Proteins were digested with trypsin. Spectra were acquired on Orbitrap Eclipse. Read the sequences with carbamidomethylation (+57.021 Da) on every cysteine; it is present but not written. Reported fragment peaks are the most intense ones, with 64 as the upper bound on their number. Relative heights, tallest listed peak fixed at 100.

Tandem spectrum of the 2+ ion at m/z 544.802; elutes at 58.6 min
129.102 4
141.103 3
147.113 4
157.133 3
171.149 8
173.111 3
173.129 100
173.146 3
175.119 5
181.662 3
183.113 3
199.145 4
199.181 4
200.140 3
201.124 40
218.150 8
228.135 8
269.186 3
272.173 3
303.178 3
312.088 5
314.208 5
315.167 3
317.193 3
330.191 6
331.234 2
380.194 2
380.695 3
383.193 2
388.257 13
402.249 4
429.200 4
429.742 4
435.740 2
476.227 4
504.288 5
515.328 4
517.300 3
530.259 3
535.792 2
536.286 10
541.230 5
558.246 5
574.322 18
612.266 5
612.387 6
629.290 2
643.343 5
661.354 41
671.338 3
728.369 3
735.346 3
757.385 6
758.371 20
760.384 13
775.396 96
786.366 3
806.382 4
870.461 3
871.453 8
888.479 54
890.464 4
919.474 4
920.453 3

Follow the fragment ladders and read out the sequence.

Precursor record: m/z 544.802 | charge 2+ | neutral mass 1087.589 Da.

The y series is read from the C-terminus and starts from water plus a proton (19.018):
y1 147.113: +128.095 = K
y2 218.150: +71.037 = A
y3 331.234: +113.084 = L/I
y4 388.257: +57.023 = G
y5 517.300: +129.043 = E
y6 574.322: +57.022 = G
y7 661.354: +87.032 = S
y8 775.396: +114.042 = N
y9 888.479: +113.083 = L/I
Subtracting the last y ion from MH+: 200.12 = tentatively L/I + S, or T + V, order unknown

b ladder from the N-terminus, baseline proton = 1.007:
b2 201.124: +200.117 = tentatively L/I + S, or T + V, order unknown
b3 314.208: +113.084 = L/I
b ion 758.371: +444.163 = an unassigned stretch
b ion 871.453: +113.082 = L/I
How far from the last b ion to MH+ minus water? 199.13 = tentatively A + K, order unknown

Reading, N- to C-terminus: [200.117]LNSGEGLAK (unresolved stretches are given as masses). Read L as L or I.

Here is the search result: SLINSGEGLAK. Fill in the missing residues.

200.117: SL, 200.116 by calculation
Its calculated mass is 1087.587 Da, and the precursor gives 1087.589.

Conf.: firm
Explained peaks:
* 147.11 = y1
* 218.15 = y2
* 331.23 = y3
* 388.26 = y4
* 517.30 = y5
* 574.32 = y6
* 661.35 = y7
* 775.40 = y8
* 888.48 = y9
* 201.12 = b2
* 314.21 = b3
* 758.37 = b8
* 871.45 = b9
* 129.10 = y1-H2O
* 200.14 = y2-H2O
* 643.34 = y7-H2O
* 757.39 = y8-H2O
* 435.74 = y9-H2O(2+)
* 183.11 = b2-H2O
* 173.13 = a2
* 535.79 = p-H2O(2+)
* 536.29 = p-NH3(2+)
* 228.14 = int(IN)
* 315.17 = int(INS)